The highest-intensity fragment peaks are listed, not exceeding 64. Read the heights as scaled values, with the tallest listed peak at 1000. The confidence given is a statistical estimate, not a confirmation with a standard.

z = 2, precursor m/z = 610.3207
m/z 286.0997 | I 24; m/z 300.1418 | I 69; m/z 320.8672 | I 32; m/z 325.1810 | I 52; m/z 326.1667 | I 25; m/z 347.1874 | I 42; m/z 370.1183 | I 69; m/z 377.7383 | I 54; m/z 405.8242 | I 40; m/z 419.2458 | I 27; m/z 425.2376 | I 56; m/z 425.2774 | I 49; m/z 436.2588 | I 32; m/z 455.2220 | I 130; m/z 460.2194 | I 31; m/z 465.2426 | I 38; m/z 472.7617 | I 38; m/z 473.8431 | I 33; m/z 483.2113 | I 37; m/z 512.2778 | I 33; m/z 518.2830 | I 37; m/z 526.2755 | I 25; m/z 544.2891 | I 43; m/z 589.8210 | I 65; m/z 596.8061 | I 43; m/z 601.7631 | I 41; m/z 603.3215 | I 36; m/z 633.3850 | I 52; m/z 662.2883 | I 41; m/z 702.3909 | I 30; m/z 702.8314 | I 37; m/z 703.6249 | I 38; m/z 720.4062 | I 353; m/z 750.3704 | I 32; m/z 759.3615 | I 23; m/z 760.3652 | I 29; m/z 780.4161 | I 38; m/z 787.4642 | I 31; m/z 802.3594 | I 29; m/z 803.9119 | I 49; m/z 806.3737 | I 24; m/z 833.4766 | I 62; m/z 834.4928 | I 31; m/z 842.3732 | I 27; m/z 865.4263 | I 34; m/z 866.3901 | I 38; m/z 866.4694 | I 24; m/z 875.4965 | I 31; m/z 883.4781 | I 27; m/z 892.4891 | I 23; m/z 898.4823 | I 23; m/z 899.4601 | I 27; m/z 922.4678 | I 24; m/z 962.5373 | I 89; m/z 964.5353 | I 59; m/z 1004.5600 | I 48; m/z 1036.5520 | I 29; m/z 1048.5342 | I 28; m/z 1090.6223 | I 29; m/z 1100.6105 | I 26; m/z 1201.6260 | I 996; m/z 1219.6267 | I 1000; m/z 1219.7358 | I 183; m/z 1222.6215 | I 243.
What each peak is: 419.2458 y3 +LMR | 633.3850 y4 +K[+86.0368] | 720.4062 y5 +S | 833.4766 y6 +I | 962.5373 y7 +E | 702.3909 y5-H2O | 472.7617 y7-H2O^2+ | 370.1183 b3-NH3 | 483.2113 b4-NH3
Ranking:
1) QEEISK[+86.0368]LMR - 0.40

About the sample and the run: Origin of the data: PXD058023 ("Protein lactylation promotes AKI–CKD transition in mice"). Source organism: Mus musculus. Conditions of this sample: material: kidney. The peptides come from proteins digested with trypsin. Analysis was carried out on timsTOF Pro. Fragment m/z values are singly charged equivalents where a charge could be assigned, and as recorded otherwise.